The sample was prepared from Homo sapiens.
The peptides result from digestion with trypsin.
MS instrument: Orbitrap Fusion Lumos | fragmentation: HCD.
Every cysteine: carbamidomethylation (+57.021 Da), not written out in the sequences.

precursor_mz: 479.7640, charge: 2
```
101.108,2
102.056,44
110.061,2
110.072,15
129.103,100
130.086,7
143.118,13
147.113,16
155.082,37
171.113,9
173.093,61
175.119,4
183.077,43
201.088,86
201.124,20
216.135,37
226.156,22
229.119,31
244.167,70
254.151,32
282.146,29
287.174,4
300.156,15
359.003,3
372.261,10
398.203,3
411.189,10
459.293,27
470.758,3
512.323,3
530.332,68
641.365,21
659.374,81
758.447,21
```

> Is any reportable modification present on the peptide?
No modifications to list.

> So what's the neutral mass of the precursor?
957.513 Da, i.e. (m/z − 1.00728) × 2.

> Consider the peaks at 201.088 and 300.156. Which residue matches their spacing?
With a residue mass of 99.068, valine (V) matches the gap of 99.068.

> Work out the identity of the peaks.
y1 = 147.113; y2 = 244.167; y3 = 372.261; y4 = 459.293; y5 = 530.332; y6 = 659.374; y7 = 758.447; b2 = 201.088; b3 = 300.156; y1-H2O = 129.103; y1-NH3 = 130.086; y2-H2O = 226.156; y5-H2O = 512.323; y6-H2O = 641.365; b2-H2O = 183.077; b3-H2O = 282.146; b4-H2O = 411.189; b8-NH3++ = 398.203; a1 = 102.056; a2 = 173.093; p-H2O++ = 470.758; internal-AV-CO = 143.118; internal-AV = 171.113; internal-VE-CO = 201.124; internal-SK = 216.135; internal-VE = 229.119; internal-ASK = 287.174; imm K = 101.108

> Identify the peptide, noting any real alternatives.
EAVEASKPK
P(correct): 0.99
Runners-up: none close

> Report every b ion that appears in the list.
b2 and b3.

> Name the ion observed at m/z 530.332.
That's y5 at m/z 530.332, in other words the last 5 residues (ASKPK), charge 1+.